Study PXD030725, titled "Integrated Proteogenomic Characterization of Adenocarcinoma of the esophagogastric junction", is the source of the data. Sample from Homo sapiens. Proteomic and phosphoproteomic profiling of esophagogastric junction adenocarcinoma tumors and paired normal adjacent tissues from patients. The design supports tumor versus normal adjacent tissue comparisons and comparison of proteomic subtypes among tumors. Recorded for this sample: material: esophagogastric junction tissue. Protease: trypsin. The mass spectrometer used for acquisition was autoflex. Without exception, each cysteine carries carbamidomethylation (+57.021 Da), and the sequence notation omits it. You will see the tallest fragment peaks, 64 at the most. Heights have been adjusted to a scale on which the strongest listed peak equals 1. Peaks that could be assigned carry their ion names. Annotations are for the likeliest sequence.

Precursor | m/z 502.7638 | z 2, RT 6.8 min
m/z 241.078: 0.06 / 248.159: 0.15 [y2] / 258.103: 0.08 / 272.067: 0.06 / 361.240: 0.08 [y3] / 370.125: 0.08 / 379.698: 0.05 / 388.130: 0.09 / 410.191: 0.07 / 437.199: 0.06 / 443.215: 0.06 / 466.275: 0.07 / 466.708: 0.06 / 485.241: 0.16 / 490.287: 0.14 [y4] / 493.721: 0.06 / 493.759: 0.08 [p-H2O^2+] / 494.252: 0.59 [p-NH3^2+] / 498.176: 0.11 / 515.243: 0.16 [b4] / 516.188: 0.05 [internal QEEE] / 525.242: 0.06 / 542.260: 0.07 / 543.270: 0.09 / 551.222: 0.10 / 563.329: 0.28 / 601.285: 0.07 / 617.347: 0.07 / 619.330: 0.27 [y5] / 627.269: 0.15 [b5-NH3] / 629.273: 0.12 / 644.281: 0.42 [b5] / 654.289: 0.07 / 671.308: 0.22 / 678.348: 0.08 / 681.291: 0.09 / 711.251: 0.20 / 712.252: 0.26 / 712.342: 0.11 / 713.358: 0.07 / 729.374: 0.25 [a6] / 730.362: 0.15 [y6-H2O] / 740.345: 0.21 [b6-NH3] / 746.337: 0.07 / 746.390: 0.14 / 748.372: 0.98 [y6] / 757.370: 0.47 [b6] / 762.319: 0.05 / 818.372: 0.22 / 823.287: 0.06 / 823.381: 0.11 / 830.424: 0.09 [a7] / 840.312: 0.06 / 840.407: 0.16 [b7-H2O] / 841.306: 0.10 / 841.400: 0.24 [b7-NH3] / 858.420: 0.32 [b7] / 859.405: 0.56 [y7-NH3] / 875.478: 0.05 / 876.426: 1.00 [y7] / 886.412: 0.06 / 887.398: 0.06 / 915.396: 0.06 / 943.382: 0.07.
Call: KQEEELTK
Chance of being right: 0.99
Also possible: none
Modifications: none | Calculated mass: 1003.5186 Da | Precursor error: -5.5 ppm | Matched intensity: 61% | Cleavages seen: 7 of 7 | Neutral mass: 1003.513 Da | Residues the ladder does not order: none